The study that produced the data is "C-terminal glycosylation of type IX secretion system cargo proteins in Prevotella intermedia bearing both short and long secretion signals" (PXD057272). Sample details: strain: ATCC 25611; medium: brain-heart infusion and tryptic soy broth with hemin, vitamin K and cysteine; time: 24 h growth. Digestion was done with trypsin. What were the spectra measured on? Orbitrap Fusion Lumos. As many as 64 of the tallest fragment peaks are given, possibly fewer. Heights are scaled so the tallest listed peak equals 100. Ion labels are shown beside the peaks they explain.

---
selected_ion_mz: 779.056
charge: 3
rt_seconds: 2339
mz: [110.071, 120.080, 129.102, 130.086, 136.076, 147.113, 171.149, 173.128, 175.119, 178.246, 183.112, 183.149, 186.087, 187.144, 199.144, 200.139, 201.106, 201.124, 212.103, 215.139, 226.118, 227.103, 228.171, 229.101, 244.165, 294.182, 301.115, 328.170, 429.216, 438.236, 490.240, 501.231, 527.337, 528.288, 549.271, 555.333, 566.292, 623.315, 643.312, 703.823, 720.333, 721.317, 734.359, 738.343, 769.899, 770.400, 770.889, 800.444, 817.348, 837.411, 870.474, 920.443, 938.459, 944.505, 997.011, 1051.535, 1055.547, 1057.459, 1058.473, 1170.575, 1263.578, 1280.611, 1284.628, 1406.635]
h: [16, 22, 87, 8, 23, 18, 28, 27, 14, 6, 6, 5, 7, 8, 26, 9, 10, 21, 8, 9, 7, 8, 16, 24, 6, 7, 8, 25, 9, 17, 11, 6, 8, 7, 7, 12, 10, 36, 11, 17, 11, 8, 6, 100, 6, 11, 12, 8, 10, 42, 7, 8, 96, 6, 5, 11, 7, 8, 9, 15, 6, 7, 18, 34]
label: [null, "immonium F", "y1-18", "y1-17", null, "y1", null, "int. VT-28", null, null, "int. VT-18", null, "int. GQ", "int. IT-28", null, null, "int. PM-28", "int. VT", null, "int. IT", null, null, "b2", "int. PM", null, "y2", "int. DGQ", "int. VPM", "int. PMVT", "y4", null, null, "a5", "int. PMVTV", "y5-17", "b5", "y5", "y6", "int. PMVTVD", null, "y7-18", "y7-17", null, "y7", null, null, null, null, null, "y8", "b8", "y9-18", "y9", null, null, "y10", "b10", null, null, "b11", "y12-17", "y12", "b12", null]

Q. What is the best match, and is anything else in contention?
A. KVPMVTVDGQDNITVN[Deamidated]GQGSFK, probability 0.99

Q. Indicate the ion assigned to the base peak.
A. m/z 738.343 = y7; the last 7 residues (NGQGSFK), charge 1+.

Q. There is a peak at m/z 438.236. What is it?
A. The annotation at m/z 438.236 is y4, which stands for the last 4 residues (GSFK), charge 1+.

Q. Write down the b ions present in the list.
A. b2, b5, b8, b10, b11 and b12.

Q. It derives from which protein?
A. TonB-dependent receptor (CTM58_07905, A0A2M8TVP5), residues 156 to 177 (not unique: other genes encoding it, 13).